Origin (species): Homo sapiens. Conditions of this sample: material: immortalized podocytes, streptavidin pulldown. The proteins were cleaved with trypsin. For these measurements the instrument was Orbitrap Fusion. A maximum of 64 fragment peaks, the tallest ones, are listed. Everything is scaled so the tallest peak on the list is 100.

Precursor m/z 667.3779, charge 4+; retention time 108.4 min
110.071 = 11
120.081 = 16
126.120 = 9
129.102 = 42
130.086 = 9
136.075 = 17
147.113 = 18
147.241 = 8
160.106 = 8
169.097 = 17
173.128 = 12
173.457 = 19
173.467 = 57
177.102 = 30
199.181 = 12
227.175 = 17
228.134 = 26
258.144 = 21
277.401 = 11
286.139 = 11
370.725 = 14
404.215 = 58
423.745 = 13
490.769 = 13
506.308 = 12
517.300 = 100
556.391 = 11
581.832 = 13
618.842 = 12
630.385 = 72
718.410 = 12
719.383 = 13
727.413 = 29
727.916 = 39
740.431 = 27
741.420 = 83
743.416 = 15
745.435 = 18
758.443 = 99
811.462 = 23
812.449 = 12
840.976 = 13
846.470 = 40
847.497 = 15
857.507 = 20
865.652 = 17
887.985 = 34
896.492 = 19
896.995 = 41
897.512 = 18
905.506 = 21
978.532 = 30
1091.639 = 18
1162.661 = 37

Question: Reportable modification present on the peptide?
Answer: No reportable modification.

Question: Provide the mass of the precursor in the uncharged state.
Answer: Neutral mass: 2665.482 Da; formula: (m/z − 1.00728) × 4.

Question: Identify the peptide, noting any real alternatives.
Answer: LIAHAGSLTNLAKYPASTVQILGAEK
Estimated confidence: 99%

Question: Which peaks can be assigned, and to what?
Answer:
y5 517.300
y7 758.443
y7-17 741.420
y6 630.385
y4 404.215
y1-18 129.102
b18-17^2 896.995
b9-18 846.470
b14^2 M+1 727.916
b12 1162.661
b10 978.532
b14^2 727.413
y7-18 740.431
internal NL 228.134
b16^2 811.462
y2-18 258.144
b18^2 905.506
y8 857.507
b18-18^2 896.492
b11 1091.639
y1 147.113
b8-18 745.435
internal PA 169.097
Y immonium 136.075
b2 227.175
y7-18^2 370.725
b12^2 581.832
b9-18^2 423.745
a2 199.181
b14-18^2 718.410
b5 506.308
H immonium 110.071
y1-17 130.086